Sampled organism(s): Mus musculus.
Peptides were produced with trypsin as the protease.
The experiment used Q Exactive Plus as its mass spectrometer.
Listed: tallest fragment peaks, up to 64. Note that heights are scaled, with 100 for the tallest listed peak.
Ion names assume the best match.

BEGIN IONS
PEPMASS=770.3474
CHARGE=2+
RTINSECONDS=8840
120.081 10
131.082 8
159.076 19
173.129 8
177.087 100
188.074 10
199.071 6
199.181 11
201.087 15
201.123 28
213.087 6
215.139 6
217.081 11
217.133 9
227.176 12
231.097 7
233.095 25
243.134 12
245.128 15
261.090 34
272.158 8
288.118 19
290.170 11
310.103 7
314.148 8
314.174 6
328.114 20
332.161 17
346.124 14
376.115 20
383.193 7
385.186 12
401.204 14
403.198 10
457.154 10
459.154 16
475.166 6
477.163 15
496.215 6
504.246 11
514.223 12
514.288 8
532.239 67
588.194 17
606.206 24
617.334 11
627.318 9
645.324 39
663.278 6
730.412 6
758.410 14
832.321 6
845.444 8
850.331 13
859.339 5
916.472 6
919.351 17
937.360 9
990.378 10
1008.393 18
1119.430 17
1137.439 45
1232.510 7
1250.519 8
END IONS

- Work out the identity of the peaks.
  * 120.081 = imm F
* 159.076 = y2-H2O
* 173.129 = LS-CO internal
* 177.087 = y2
* 199.071 = DT-H2O internal
* 199.181 = LL-CO internal
* 201.087 = AE internal
* 201.123 = LS internal
* 213.087 = TE-H2O internal
* 215.139 = EL-CO internal
* 217.081 = DT internal
* 217.133 = PF-CO internal
* 227.176 = LL internal
* 231.097 = TE internal
* 233.095 = a2
* 243.134 = EL internal
* 245.128 = PF internal
* 261.090 = b2
* 272.158 = y3-H2O
* 288.118 = SAE internal
* 290.170 = y3
* 314.148 = PFS-H2O internal
* 328.114 = EDT-H2O internal
* 332.161 = PFS internal
* 346.124 = EDT internal
* 376.115 = b3
* 401.204 = SAEL internal
* 403.198 = PFSA internal
* 459.154 = b4-H2O
* 475.166 = EDTE internal
* 477.163 = b4
* 514.288 = y5-H2O
* 532.239 = PFSAE internal
* 588.194 = b5-H2O
* 606.206 = b5
* 645.324 = PFSAEL internal
* 832.321 = b7-H2O
* 850.331 = b7
* 916.472 = y9-H2O
* 919.351 = b8-H2O
* 937.360 = b8
* 990.378 = b9-H2O
* 1008.393 = b9
* 1119.430 = b10-H2O
* 1137.439 = b10
* 1232.510 = b11-H2O
* 1250.519 = b11

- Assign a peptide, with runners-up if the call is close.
  - MEDTEPFSAELLSA | 99%

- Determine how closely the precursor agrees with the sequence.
  The theoretical m/z is 770.3478, which gives an error of -0.5 ppm.

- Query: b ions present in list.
  b2, b3, b4, b5, b7, b8, b9, b10 and b11.

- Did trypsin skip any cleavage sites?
  Missed sites: 0.